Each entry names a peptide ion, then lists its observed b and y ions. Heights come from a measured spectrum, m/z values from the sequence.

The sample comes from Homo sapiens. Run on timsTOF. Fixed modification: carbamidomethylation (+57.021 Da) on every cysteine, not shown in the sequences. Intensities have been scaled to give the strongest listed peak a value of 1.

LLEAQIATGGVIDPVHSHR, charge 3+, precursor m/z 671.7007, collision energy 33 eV
1345.6971 <0.132> <y13>
960.5010 <0.191> <y8>
950.5054 <0.642> <y18 2+>
893.9634 <0.490> <y17 2+>
847.4169 <0.333> <y7>
829.4421 <0.294> <y16 2+>
793.9235 <0.294> <y15 2+>
732.3900 <0.441> <y6>
729.8942 <0.319> <y14 2+>
673.3522 <1.000> <y13 2+>
668.3978 <0.250> <b6>
637.8336 <0.853> <y12 2+>
558.7991 <0.373> <y10 2+>
555.3137 <0.436> <b5>
536.2688 <0.627> <y4>
480.7541 <0.431> <y8 2+>
427.2551 <0.113> <b4>
366.6986 <0.657> <y6 2+>
356.2180 <0.289> <b3>

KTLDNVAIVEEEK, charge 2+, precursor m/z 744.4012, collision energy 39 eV
1359.7002 <0.282> <y12>
1341.6897 <0.459> <b12>
1030.5415 <0.635> <y9>
954.5618 <0.577> <b9>
817.4302 <0.906> <y7>
746.3931 <0.447> <y6>
671.3723 <0.577> <b6>
633.3090 <0.859> <y5>
534.2406 <0.812> <y4>
458.2609 <1.000> <b4>
405.1980 <0.518> <y3>

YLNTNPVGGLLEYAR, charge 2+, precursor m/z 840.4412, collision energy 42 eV
1516.8118 <0.019> <y14>
1403.7278 <0.105> <y13>
1289.6848 <0.239> <y12>
1188.6372 <0.137> <y11>
1142.6205 <0.088> <b11>
1074.5942 <1.000> <y10>
1029.5364 <0.089> <b10>
977.5414 <0.218> <y9>
878.4730 <0.627> <y8>
859.4308 <0.172> <b8>
821.4516 <0.399> <y7>
802.4094 <0.115> <b7>
764.4301 <0.117> <y6>
703.3409 <0.043> <b6>
651.3461 <0.112> <y5>
606.2882 <0.258> <b5>
538.2620 <0.491> <y4>
492.2453 <0.435> <b4>
409.2194 <0.369> <y3>
391.1976 <0.265> <b3>
277.1547 <0.399> <b2>
246.1561 <0.094> <y2>

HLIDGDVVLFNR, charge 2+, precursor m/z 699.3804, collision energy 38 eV
1147.6106 <0.742> <y10>
1034.5265 <0.339> <y9>
919.4996 <0.073> <y8>
747.4512 <0.347> <y6>
651.3097 <0.411> <b6>
648.3828 <0.573> <y5>
549.3143 <0.436> <y4>
479.2613 <1.000> <b4>
436.2303 <0.403> <y3>
364.2343 <0.605> <b3>

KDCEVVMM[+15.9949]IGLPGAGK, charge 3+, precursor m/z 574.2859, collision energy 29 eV
1292.6047 <0.197> <b11>
1179.5206 <0.042> <b10>
1009.4152 <0.343> <b8>
990.5111 <0.050> <y10>
862.3798 <0.222> <b7>
859.4706 <0.197> <y9>
731.3392 <0.163> <b6>
712.4352 <0.234> <y8>
632.2708 <0.343> <b5>
599.3511 <0.481> <y7>
545.2934 <0.326> <y11 2+>
542.3297 <0.297> <y6>
533.2025 <0.318> <b4>
495.7592 <0.376> <y10 2+>
431.6935 <0.448> <b7 2+>
430.2390 <0.180> <y9 2+>
429.2456 <1.000> <y5>
275.1714 <0.243> <y3>

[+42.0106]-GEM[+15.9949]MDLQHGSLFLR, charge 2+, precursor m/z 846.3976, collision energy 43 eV
1316.6780 <0.422> <y11>
1185.6375 <0.638> <y10>
1144.4398 <0.265> <b10>
1070.6106 <0.178> <y9>
957.5265 <0.254> <y8>
863.3274 <0.178> <b7>
829.4679 <0.346> <y7>
692.4090 <0.729> <y6>
635.3875 <0.854> <y5>
548.3555 <0.395> <y4>
507.1578 <0.432> <b4>
435.2714 <1.000> <y3>
376.1173 <0.243> <b3>